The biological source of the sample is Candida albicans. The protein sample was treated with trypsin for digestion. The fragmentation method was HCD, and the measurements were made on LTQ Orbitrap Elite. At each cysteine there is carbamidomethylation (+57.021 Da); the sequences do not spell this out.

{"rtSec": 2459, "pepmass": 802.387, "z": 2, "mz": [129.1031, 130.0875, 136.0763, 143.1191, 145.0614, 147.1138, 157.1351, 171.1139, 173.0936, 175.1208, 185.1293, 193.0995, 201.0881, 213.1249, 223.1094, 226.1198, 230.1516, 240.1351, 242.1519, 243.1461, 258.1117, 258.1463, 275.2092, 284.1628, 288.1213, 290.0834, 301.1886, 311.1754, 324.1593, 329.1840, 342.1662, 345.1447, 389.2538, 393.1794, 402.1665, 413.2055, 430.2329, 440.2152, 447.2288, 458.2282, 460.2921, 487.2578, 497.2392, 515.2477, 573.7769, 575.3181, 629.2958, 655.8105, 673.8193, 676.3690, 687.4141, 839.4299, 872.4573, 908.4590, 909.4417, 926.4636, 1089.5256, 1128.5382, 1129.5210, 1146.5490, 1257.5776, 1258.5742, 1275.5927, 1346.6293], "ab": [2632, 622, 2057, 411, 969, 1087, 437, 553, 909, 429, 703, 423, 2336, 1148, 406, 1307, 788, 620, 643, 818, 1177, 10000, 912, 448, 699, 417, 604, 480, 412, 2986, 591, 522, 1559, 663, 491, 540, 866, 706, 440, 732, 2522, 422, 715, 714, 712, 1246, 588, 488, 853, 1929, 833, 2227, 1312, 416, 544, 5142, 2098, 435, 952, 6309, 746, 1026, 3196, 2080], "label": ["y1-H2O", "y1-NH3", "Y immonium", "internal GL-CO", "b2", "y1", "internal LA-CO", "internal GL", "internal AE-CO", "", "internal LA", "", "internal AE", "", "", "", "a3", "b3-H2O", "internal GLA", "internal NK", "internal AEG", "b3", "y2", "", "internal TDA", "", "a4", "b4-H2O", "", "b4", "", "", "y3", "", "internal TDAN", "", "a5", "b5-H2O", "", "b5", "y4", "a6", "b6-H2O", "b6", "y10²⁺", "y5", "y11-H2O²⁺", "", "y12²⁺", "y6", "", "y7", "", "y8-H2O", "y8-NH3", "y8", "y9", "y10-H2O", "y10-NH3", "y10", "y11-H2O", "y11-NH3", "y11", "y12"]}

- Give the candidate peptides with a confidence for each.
  SGLAEGYSYTDANKK - very high

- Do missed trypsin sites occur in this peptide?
  1 (after K14).